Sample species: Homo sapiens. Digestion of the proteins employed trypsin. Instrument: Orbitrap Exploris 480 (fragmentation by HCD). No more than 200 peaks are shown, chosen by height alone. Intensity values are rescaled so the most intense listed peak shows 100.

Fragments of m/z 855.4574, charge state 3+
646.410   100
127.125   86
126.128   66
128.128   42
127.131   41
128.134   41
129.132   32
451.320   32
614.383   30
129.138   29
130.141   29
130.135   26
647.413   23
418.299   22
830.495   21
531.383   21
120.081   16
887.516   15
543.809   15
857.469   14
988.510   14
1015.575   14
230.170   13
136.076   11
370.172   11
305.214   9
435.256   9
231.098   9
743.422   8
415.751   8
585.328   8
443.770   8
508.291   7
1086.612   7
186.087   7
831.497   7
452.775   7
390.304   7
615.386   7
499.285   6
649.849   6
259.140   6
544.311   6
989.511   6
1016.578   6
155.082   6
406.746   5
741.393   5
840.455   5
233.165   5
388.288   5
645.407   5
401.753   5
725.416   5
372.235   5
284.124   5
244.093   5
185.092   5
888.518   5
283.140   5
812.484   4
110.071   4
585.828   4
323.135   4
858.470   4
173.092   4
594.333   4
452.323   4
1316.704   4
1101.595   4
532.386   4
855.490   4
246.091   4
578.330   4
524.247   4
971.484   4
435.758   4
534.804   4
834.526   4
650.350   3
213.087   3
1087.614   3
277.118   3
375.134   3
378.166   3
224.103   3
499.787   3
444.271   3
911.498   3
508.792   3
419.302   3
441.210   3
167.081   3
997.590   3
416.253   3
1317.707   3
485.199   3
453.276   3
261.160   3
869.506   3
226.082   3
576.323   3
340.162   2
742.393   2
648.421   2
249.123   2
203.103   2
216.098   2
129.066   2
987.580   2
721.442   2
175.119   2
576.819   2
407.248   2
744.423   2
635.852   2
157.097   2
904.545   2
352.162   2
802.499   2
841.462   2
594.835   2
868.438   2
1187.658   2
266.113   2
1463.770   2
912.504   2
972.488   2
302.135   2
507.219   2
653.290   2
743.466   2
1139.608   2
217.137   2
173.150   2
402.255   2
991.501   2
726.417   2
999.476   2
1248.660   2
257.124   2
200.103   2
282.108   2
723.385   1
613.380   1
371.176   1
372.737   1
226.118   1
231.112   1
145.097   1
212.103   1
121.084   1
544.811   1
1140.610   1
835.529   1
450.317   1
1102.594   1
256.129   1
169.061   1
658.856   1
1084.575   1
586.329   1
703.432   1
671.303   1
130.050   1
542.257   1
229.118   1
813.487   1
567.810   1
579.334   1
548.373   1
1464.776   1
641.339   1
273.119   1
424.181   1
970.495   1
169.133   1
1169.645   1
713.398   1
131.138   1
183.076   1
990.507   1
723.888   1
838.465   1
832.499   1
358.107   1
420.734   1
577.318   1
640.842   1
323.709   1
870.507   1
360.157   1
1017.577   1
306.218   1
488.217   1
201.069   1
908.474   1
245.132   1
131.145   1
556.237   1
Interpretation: [TMTpro]-IIDPSGQATEFIMNEYK[TMTpro] (0.99)
PTMs: a TMTpro tag on the N-terminus and a TMTpro tag on K17; Calculated monoisotopic mass: 2563.3489 Da; Protein match: Cytoplasmic dynein 1 heavy chain 1 (DYNC1H1, Q14204); Measured neutral mass: 2563.350 Da; Peptide ends: one end was not made by the enzyme; Residues whose order the peaks leave open: none
Assigned peaks: y1 451.320, y2 614.383, y3 743.422, y4 857.469, y5 988.510, y6 1101.595, y7 1248.660, b1 418.299, b2 531.383, b3 646.410, b4 743.466, b5 830.495, b6 887.516, b7 1015.575, b8 1086.612, b9 1187.658, b10 1316.704, b11 1463.770, y3-H2O 725.416, y5-H2O 970.495, y5-NH3 971.484, y6-NH3 1084.575, b5-H2O 812.484, b6-H2O 869.506, b9-H2O 1169.645, a1 390.304, a5 802.499, a7 987.580, int AT-CO 145.097, int AT-H2O 155.082, int PS-CO 157.097, int PS-H2O 167.081, int AT 173.092, int PS 185.092, int GQ 186.087, int QA 200.103, int TE-CO 203.103, int DP 213.087, int NE-CO 216.098, int IM-CO 217.137, int NE-H2O 226.082, int ID 229.118, int TE 231.098, int FI-CO 233.165, int NE 244.093, int IM 245.132, int MN 246.091, int EF-CO 249.123, int GQA 257.124, int FI 261.160, int SGQ 273.119, int EF 277.118, int ATE-H2O 284.124, int ATE 302.135, int TEF-H2O 360.157, int PSGQ 370.172, int MNE 375.134, int TEF 378.166, int PSGQA 441.210, int IMNE 488.217, int PSGQAT 542.257, imm(F) 120.081, imm(Y) 136.076, intact tag 305.214, reporter 126.128, reporter 127.125, reporter 127.131, reporter 128.128, reporter 128.134, reporter 129.132, reporter 129.138, reporter 130.135, reporter 130.141, reporter 131.138, reporter 131.145, imm(F) M+1 121.084, intact tag M+1 306.218, int PSGQ M+1 371.176, b1 M+1 419.302, y1 M+1 452.323, b2 M+1 532.386, y2 M+1 615.386, b3 M+1 647.413, b3 M+2 648.421, y3-H2O M+1 726.417, y3 M+1 744.423, b5-H2O M+1 813.487, b5 M+1 831.497, b5 M+2 832.499, y4 M+1 858.470, b6-H2O M+1 870.507, b6 M+1 888.518, y5-NH3 M+1 972.488, y5 M+1 989.511, y5 M+2 990.507, b7 M+1 1016.578, b7 M+2 1017.577, b8 M+1 1087.614, y6 M+1 1102.594, b10 M+1 1317.707, b11 M+1 1464.776